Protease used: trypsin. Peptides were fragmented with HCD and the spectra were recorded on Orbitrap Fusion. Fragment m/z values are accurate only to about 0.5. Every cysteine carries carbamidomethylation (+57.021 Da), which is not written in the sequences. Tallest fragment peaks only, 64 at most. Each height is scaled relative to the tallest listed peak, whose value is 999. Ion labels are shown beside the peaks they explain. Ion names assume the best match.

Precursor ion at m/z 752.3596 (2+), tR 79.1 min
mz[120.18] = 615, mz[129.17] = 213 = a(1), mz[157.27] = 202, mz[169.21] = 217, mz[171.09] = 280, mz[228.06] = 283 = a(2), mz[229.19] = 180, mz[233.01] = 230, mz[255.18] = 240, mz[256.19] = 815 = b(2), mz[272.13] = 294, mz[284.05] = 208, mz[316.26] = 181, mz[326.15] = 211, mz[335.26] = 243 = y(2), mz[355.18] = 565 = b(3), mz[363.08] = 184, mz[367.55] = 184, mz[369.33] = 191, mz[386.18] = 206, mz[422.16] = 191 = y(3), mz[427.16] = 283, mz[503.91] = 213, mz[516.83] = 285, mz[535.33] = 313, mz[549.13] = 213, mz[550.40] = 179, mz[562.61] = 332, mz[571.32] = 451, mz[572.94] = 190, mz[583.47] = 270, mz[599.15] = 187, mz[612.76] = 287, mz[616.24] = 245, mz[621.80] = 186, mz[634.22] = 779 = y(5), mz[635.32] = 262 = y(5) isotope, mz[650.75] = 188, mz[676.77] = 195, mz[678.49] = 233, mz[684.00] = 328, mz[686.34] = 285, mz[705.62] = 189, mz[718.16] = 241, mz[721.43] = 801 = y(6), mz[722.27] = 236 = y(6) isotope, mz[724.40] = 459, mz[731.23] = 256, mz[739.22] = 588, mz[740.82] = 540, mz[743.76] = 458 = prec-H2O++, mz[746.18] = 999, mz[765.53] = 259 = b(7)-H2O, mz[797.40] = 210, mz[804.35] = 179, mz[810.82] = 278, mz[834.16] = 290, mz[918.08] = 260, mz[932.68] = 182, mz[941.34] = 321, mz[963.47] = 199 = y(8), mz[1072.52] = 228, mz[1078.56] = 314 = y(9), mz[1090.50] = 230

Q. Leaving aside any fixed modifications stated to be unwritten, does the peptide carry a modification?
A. Yes, list carbamylation on the N-terminus.

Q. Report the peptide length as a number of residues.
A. Number of residues: 13.

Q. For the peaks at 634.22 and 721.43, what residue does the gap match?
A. Here the gap is 87.21, a match for serine (S) with its residue mass of 87.03.

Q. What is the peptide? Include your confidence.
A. (carb)-IVVADEISPDSCR
Certainty: 85%
Lower-ranked matches: none